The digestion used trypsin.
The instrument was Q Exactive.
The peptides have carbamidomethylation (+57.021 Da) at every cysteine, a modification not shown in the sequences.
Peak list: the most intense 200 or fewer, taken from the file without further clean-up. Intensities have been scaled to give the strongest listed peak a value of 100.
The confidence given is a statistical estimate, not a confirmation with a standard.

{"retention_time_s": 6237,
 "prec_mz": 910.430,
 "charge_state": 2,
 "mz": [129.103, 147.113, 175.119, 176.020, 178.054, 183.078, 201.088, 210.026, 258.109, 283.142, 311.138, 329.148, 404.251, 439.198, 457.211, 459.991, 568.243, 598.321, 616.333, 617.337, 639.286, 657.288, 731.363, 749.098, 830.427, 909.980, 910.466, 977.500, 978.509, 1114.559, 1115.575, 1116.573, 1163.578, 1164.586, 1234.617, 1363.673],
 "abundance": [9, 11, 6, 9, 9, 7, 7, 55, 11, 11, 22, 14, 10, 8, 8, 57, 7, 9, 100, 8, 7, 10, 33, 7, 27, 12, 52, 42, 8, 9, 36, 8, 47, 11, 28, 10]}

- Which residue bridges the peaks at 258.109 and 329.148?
  Measured gap 71.039 versus residue mass 71.037: a match to alanine (A).

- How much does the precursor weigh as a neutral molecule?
  Subtract 1.00728 from the m/z and multiply the result by 2: 1818.845 Da.

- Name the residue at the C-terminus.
  It is lysine (K).

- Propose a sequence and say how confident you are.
  EAGAQEAWFVDPDGTVK
Match probability: 99%

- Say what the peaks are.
  y6+ at 616.333 | y10+ at 1163.578 | y9+ at 977.500 | y7+ at 731.363 | y11+ at 1234.617 | y8+ at 830.427 | b4-H2O+ at 311.138 | b4+ at 329.148 | b3+ at 258.109 | y10+ 13C at 1164.586 | y1+ at 147.113 | y12+ at 1363.673 | y4+ at 404.251 | b7+ at 657.288 | y6-H2O+ at 598.321 | y1-H2O+ at 129.103 | b5+ at 457.211 | b5-H2O+ at 439.198 | y6+ 13C at 617.337 | y9+ 13C at 978.509 | b7-H2O+ at 639.286 | b6-H2O+ at 568.243 | b2+ at 201.088 | b2-H2O+ at 183.078

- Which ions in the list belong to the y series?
  y1, y4, y6, y7, y8, y9, y10, y11 and y12.

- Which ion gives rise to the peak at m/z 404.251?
  The peak at m/z 404.251 is y4+: the last 4 residues (GTVK), charge 1+.

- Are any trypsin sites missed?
  No missed cleavages.